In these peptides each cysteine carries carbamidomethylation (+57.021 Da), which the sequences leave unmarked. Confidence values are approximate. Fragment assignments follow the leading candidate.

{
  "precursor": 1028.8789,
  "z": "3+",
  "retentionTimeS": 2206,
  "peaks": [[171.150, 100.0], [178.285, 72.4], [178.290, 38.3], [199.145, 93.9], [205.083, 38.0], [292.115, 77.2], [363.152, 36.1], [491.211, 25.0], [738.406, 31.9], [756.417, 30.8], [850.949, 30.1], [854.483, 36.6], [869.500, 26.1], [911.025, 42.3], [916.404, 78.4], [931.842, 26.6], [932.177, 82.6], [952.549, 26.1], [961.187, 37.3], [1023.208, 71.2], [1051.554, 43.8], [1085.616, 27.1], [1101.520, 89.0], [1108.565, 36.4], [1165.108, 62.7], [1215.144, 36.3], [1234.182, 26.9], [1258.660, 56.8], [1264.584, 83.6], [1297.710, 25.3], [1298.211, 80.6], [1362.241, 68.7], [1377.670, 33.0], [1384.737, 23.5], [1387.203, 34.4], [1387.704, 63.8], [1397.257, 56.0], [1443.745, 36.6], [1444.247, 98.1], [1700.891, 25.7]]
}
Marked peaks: 171.150 is a2, 199.145 is b2, 205.083 is y2, 292.115 is y3, 363.152 is y4, 491.211 is y5, 738.406 is b7-H2O, 756.417 is b7, 850.949 is y16++, 854.483 is b16++, 869.500 is b8, 911.025 is b17++, 916.404 is y9, 1023.208 is precursor-NH3+++, 1101.520 is y11, 1108.565 is y21++, 1165.108 is y22++, 1264.584 is y12, 1297.710 is b24++, 1377.670 is y13, 1384.737 is b13, 1387.203 is y26++, 1387.704 is y26++ M+1, 1397.257 is b26++, 1443.745 is y27++, 1444.247 is y27++ M+1, 1700.891 is y16
Best candidate: VVIDE(+14.02)SVIDGQSKPLLIYGKPEAQQASGE
Match confidence: 0.25
Competing matches: VVID(+14.02)ESVIDGQSKPLLIYGKPEAQQASGE, probability 0.10
Localization is not certain.
Precursor neutral mass: 3083.615 Da

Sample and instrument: The sample originates from Escherichia coli. Sample details: fraction: peptide SEC fraction 6. Proteolysis: trypsin. Fragment spectra were generated by HCD and measured on Orbitrap Fusion Lumos.